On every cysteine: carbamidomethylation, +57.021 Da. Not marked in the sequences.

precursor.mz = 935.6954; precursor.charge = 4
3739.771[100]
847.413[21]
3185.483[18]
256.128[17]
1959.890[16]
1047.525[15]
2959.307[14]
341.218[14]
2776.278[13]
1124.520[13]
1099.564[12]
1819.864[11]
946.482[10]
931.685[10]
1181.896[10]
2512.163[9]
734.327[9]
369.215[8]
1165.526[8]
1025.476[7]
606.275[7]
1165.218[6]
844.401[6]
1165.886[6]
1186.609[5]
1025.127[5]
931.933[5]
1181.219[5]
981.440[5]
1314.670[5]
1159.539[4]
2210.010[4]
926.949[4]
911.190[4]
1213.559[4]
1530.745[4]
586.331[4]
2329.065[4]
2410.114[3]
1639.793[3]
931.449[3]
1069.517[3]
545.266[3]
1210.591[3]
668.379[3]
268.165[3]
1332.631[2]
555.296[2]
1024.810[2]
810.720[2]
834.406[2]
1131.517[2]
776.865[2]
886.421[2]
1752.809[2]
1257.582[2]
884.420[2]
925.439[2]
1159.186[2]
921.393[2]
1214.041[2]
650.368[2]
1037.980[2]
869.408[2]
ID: TPGIWLLHCHVTDHIHAGMETTYTVLQNEDTK with a sodium ion in place of a proton (+21.982 Da); the site is not settled [probable, 90%]
Protein: Ceruloplasmin (CP, P00450)
Position in protein: 1032-1063
Precursor neutral mass: 3738.752 Da
Assignments: 3739.77 (prec), 847.41 (y7), 3185.48 (y27), 256.13 (b3), 1959.89 (y17), 1047.53 (y9), 2959.31 (y25), 341.22 (a4), 2776.28 (b24-H2O), 1124.52 (y28+++), 1819.86 (y31++), 946.48 (y8), 2512.16 (b22-H2O), 734.33 (y6), 369.22 (b4), 606.28 (y5), 1181.22 (y30+++), 1314.67 (b11), 2210.01 (y19), 1213.56 (y21++), 1530.75 (b13), 931.45 (prec-NH3++++), 1210.59 (y10), 668.38 (b6), 268.17 (internal-PGI), 555.30 (b5), 1024.81 (y26+++), 834.41 (b14++), 650.37 (b6-H2O)

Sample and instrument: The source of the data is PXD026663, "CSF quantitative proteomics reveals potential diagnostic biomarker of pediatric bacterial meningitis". The sample under study is from Homo sapiens. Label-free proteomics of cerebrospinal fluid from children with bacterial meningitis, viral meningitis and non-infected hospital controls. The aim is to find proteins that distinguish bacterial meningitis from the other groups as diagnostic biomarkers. Sample conditions: material: cerebrospinal fluid. Enzyme used for proteolysis: trypsin. Instrument of acquisition: Q Exactive. These are deconvoluted peaks, so an ion of higher charge, the precursor included, can appear at its 1+ m/z.